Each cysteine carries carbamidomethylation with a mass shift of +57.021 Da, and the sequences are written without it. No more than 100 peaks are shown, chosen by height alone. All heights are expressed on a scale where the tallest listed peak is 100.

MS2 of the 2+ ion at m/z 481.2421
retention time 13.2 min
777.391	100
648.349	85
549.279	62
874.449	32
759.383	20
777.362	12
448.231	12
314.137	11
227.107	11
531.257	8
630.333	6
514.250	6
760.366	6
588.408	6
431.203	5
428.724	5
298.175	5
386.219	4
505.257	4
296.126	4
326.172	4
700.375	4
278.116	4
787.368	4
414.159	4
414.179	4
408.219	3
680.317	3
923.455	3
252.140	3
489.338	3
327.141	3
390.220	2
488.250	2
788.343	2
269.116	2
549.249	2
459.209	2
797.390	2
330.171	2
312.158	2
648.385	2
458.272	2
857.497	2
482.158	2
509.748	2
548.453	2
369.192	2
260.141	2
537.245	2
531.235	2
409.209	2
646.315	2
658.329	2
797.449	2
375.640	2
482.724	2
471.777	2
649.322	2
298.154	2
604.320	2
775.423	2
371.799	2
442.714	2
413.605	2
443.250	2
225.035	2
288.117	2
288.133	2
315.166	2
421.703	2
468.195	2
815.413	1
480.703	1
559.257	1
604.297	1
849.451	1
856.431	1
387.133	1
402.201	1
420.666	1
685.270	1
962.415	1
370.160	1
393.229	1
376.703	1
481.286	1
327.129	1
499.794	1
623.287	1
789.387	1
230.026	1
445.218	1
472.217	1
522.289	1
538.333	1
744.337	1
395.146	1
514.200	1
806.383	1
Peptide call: SPEVTWSR (99%)
Formula: C42H64N12O14
Monoisotopic mass: 960.4665 Da
Explained intensity: 66%
Cleavages seen: 6 of 7
Peaks accounted for: 777.391 y6; 648.349 y5; 549.279 y4; 874.449 y7; 759.383 y6-18; 448.231 y3; 314.137 b3; 630.333 y5-18; 514.250 b5; 760.366 y6-17; 431.203 y3-17; 428.724 y7-18(2+); 296.126 b3-18; 326.172 int. PEV; 787.368 b7; 260.141 int. TW-28; 288.133 int. TW; 856.431 y7-18

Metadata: The peptides come from proteins digested with trypsin. Which instrument? timsTOF Pro.